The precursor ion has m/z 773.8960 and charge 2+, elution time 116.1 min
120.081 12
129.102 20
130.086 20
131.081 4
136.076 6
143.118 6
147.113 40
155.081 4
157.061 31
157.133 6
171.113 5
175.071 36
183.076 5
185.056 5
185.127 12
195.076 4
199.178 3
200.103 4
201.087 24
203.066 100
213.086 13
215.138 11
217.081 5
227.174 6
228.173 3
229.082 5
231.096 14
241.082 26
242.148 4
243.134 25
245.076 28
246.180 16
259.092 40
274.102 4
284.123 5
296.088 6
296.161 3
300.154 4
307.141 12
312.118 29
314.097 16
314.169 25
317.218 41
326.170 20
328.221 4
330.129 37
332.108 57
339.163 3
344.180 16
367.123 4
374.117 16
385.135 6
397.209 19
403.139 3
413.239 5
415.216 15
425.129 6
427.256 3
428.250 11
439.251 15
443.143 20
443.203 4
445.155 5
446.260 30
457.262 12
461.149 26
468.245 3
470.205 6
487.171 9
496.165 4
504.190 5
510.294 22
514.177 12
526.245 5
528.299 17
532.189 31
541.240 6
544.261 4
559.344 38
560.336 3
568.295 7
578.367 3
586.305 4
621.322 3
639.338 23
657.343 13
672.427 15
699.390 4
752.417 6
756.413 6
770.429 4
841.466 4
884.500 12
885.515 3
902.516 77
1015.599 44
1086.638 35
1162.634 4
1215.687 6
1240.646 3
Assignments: 147.11: y1 +K; 246.18: y2 +V; 317.22: y3 +A; 446.26: y4 +E; 559.34: y5 +L; 672.43: y6 +I; 902.52: y8 +ET; 1015.60: y9 +I; 1086.64: y10 +A; 1215.69: y11 +E; 203.07: b2 +SD; 332.11: b3 +E; 461.15: b4 +E; 532.19: b5 +A; 129.10: y1-H2O; 130.09: y1-NH3; 428.25: y4-H2O; 884.50: y8-H2O; 185.06: b2-H2O; 314.10: b3-H2O; 443.14: b4-H2O; 514.18: b5-H2O; 175.07: a2; 504.19: a5; 143.12: AV-CO internal; 157.13: AI-CO internal; 171.11: AV internal; 183.08: EA-H2O internal; 185.13: AI internal; 199.18: IL-CO internal; 201.09: EA internal; 213.09: ET-H2O internal; 215.14: TI internal; 217.08: DE-CO internal; 227.17: IL internal; 231.10: ET internal; 241.08: EE-H2O internal; 243.13: IE internal; 245.08: DE internal; 259.09: EE internal; 296.16: EAI-H2O internal; 300.15: EAV internal; 312.12: EEA-H2O internal; 314.17: EAI internal; 326.17: IET-H2O internal; 328.22: TIL internal; 330.13: EEA internal; 344.18: IET internal; 374.12: DEE internal; 413.24: LEAV internal; 415.22: AIET internal; 427.26: ILEA internal; 445.16: DEEA internal; 457.26: IETI internal
Best hit: SDEEAIETILEAVK [99%]
PTMs: none; Molecular formula: C66H111N15O27; Theoretical neutral mass: 1545.7774 Da; Mass error: +0.0 ppm; Explained intensity: 78%; Backbone bonds with an ion: 11 of 13; Residues the ladder does not order: S1-D2, E7-T8

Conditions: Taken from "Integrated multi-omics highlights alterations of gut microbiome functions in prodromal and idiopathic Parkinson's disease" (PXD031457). Multi-omics study (metagenomics, metatranscriptomics, metabolomics and metaproteomics) of fecal microbiomes from people with Parkinson's disease, people with idiopathic REM sleep behaviour disorder (a prodrome of Parkinson's disease) and healthy controls. These runs are label-free metaproteomics of stool samples, aimed at functional differences of the gut microbiome between the groups. Fecal proteins reduced (DTT), alkylated (iodoacetamide), SP3 bead clean-up, trypsin digestion, two peptide elution fractions; nanoLC on Acclaim PepMap C18 coupled via TriVersa NanoMate to Q Exactive HF, full MS 350-1550 m/z at 120,000 resolution, label-free. Conditions of this sample: organism: human gut metagenome; material: feces. Digested with trypsin. Spectrometer: Q Exactive HF.